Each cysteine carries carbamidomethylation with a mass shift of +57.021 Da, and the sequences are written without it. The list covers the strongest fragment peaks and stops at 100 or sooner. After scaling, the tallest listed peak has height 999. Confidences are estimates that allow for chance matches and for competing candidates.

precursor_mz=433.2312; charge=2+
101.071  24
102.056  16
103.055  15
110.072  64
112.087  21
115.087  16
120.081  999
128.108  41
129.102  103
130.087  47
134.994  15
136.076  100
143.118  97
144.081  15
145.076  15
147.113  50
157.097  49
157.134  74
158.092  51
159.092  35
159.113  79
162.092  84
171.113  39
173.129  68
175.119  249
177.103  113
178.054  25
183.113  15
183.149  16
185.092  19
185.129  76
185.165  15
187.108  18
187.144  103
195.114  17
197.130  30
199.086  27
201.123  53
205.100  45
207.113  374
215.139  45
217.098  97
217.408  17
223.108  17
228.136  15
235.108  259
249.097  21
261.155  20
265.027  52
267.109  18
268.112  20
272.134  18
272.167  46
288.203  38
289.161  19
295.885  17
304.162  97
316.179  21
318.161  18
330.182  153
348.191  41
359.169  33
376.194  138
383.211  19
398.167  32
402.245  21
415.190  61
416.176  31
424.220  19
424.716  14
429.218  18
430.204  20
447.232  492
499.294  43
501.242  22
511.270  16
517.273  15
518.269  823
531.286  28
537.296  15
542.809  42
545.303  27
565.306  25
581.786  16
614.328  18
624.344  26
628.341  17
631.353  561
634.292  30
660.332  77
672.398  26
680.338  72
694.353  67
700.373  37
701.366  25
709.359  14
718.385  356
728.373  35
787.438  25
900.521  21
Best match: FSLAASNR
Match probability: 99%
Modified residues: none
Calculated monoisotopic mass: 864.4454 Da
Precursor mass error: +2.9 ppm
Matched intensity: 66%
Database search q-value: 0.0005
Protein: catalase (DFP98_13060, A0A3D9IFL3)
Measured neutral mass: 864.448 Da
Stretches of unproven order: none
Peaks accounted for: [(112.087, "imm R-NH3"), (120.081, "imm F"), (157.134, "int. LA-CO"), (158.092, "y1-NH3"), (173.129, "int. SL-CO"), (175.119, "y1"), (183.113, "int. SL-H2O"), (185.129, "int. LA"), (201.123, "int. SL"), (207.113, "a2"), (217.098, "b2-H2O"), (235.108, "b2"), (272.134, "y2-NH3"), (289.161, "y2"), (316.179, "y6^2+"), (330.182, "b3-H2O"), (348.191, "b3"), (359.169, "y3-NH3"), (376.194, "y3"), (424.220, "prec-H2O^2+"), (424.716, "prec-NH3^2+"), (429.218, "y4-H2O"), (430.204, "y4-NH3"), (447.232, "y4"), (501.242, "y5-NH3"), (518.269, "y5"), (614.328, "y6-NH3"), (631.353, "y6"), (700.373, "y7-H2O"), (718.385, "y7")]

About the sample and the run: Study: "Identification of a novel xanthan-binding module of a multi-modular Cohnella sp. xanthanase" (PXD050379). Sampled organism(s): Cohnella sp. Peptides were produced with trypsin as the protease. Mass spectrometer: Q Exactive HF. Fragmentation method: HCD.